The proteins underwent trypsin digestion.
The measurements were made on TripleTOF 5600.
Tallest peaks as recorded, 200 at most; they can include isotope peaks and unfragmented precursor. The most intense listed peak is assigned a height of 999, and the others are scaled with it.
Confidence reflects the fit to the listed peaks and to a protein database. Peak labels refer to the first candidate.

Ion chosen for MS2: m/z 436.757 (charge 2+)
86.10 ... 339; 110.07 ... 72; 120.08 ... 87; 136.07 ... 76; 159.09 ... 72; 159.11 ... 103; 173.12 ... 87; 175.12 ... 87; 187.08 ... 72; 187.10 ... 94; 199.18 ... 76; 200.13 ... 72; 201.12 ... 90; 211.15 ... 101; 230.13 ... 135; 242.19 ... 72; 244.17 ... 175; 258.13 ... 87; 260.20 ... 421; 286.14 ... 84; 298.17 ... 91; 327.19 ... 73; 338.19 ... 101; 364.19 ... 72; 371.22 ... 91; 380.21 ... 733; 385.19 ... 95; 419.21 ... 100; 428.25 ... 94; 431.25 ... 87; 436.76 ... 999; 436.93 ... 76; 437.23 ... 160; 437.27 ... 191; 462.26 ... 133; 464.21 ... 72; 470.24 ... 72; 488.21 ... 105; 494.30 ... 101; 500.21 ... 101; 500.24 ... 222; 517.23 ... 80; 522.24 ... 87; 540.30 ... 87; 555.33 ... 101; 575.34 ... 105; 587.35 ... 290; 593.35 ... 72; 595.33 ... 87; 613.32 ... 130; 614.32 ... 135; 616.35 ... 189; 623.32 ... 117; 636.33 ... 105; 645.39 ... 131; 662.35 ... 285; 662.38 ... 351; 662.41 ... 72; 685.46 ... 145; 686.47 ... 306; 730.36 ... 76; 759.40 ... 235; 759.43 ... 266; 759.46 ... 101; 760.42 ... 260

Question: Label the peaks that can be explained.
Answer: y2 +LK = 260.20 | y4 +SD = 462.26 | y5 +I = 575.34 | y6 +S = 662.38 | y7 +P = 759.43 | y7(2+) = 380.21 | b2 +IP = 211.15 | b6 = 613.32 | y2-H2O = 242.19 | precursor-NH3(2+) = 428.25 | imm. L/I = 86.10

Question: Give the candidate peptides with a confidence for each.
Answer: IPSISDLK (0.95)

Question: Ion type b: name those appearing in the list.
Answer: b2 and b6.